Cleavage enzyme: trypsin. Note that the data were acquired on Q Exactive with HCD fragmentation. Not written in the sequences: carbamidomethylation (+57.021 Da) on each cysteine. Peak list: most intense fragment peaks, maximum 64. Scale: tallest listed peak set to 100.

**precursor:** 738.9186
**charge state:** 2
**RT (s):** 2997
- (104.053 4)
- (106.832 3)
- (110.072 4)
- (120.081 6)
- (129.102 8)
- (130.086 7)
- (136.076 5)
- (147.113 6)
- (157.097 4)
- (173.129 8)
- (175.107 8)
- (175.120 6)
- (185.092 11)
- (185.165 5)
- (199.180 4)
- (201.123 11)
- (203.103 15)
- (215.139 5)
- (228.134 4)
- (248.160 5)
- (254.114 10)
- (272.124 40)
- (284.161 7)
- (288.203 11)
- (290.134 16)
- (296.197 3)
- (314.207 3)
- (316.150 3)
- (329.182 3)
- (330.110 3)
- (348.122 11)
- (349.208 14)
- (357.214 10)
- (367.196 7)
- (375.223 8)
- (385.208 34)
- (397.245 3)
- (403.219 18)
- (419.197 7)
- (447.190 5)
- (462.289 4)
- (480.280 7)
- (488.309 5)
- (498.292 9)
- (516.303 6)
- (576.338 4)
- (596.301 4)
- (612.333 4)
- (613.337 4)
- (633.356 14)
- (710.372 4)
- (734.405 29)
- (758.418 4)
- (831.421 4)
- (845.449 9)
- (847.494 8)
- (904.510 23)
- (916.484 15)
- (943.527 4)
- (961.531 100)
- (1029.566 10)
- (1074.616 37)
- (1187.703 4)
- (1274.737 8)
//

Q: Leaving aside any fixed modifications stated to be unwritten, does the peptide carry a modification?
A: None to report.

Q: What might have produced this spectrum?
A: TTSLLGGITGNITTK
Confidence: near certain

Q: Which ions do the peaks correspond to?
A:
129.102 → y(1)-H2O
130.086 → y(1)-NH3
147.113 → y(1)
173.129 → SL-CO internal
175.107 → a(2)
185.092 → b(2)-H2O
201.123 → SL internal
203.103 → b(2)
215.139 → IT internal
228.134 → NI internal
248.160 → y(2)
272.124 → b(3)-H2O
290.134 → b(3)
296.197 → SLL-H2O internal
314.207 → SLL internal
329.182 → NIT internal
349.208 → y(3)
375.223 → a(4)
385.208 → b(4)-H2O
403.219 → b(4)
462.289 → y(4)
488.309 → a(5)
498.292 → b(5)-H2O
516.303 → b(5)
576.338 → y(5)
612.333 → b(7)-H2O
633.356 → y(6)
734.405 → y(7)
847.494 → y(8)
904.510 → y(9)
943.527 → y(10)-H2O
961.531 → y(10)
1074.616 → y(11)
1187.703 → y(12)
1274.737 → y(13)